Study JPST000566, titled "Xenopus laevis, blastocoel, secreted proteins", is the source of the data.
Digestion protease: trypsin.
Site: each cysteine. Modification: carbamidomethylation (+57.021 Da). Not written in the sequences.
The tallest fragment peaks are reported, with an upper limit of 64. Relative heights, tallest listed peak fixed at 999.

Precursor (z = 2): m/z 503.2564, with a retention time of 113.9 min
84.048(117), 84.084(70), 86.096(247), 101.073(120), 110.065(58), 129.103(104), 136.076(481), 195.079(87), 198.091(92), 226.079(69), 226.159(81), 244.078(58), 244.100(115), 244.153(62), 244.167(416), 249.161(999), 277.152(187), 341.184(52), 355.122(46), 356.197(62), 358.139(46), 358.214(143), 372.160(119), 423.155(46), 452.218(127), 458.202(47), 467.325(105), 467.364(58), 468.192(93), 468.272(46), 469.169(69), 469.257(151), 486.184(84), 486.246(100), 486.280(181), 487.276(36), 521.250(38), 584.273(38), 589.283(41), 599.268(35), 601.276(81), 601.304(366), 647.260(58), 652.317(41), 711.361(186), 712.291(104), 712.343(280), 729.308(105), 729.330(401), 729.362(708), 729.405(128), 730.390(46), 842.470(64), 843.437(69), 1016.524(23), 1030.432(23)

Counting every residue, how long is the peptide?
The peptide is 8 residues long.

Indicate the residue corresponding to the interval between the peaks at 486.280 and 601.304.
That is a gap of 115.024, so it matches aspartate (D) (residue mass 115.027).

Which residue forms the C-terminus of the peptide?
Lysine, i.e. K.

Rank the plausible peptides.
{"YIQDQNPK": 0.99}

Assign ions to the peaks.
84.048,Q-17 immonium
84.084,K-17 immonium
86.096,L/I immonium
101.073,Q immonium
129.103,y1-18
136.076,Y immonium
226.159,y2-18
244.100,int. QD
244.167,y2
249.161,a2
277.152,b2
341.184,y3-17
358.139,int. DQN
358.214,y3
372.160,int. QDQ
469.257,y4-17
486.280,y4
487.276,y4 M+1
584.273,y5-17
601.304,y5
711.361,y6-18
712.343,y6-17
729.362,y6
842.470,y7

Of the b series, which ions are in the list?
b2.

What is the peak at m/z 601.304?
The peak at m/z 601.304 comes from y5, that is, the last 5 residues (DQNPK), charge 1+.

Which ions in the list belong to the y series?
y2, y3, y4, y5, y6 and y7.